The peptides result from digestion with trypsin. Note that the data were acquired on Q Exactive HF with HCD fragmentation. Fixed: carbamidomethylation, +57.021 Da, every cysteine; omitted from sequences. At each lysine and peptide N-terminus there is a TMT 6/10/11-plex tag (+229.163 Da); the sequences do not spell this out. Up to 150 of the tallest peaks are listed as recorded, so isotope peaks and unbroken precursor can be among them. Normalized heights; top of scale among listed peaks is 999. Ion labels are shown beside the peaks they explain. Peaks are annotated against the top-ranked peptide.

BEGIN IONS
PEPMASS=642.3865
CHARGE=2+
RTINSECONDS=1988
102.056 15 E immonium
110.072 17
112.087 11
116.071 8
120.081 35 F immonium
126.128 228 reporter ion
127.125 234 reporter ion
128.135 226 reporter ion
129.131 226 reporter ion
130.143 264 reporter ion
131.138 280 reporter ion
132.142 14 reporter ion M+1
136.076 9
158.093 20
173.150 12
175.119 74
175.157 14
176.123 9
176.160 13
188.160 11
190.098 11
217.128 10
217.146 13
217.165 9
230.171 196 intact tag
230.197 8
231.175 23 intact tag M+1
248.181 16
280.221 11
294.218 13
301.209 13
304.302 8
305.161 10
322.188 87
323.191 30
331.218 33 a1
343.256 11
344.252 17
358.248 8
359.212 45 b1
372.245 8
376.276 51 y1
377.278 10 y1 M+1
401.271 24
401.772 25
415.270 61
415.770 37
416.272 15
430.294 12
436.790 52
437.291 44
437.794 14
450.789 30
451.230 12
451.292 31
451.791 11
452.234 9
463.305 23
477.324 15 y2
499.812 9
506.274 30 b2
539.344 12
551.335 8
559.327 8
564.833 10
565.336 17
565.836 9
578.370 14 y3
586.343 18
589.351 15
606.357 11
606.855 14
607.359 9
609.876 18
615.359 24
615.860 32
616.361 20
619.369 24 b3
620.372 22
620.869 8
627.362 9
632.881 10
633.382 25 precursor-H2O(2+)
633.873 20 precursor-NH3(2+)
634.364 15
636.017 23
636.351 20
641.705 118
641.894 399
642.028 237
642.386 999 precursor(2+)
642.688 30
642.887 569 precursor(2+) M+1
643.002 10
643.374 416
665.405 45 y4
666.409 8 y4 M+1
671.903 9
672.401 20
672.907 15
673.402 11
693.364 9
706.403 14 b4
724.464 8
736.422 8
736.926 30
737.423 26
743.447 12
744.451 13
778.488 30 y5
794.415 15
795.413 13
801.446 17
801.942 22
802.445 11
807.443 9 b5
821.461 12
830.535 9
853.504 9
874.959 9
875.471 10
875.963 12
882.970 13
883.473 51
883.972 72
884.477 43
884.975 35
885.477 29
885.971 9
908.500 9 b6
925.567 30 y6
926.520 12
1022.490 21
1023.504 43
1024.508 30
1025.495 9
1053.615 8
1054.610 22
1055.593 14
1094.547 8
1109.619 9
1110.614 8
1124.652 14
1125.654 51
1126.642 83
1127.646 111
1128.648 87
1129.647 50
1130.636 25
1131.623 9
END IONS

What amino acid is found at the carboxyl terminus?
That is lysine (K).

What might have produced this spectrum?
  EFLSTTK, 99%

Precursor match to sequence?
The error is +3.6 ppm, given a calculated m/z of 642.3842.

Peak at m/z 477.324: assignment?
That's y2 at m/z 477.324, in other words the last 2 residues (TK), charge 1+.